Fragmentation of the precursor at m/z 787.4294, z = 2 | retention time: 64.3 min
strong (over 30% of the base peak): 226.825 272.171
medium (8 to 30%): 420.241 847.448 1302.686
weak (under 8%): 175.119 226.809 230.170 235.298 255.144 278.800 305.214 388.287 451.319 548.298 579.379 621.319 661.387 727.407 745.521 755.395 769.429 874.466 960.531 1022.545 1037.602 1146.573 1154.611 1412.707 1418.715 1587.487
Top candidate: [TMTpro]-N[Deamidated]QIADLVGADPR (99%)
Theoretical neutral mass: 1572.8432 Da | Precursor error: +0.6 ppm | Share of listed intensity explained: 64% | Order taken from the database: A4-D5, V7-D10
Peak annotations: y1 175.119, y2 272.171, y7 727.407, y11 1154.611, b1 420.241, b2 548.298, b3 661.387, b5 847.448, b6 960.531, b10 1302.686, y2-17 255.144, intact tag 305.214

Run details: The peptides result from digestion with trypsin. Instrument | Orbitrap Fusion Lumos.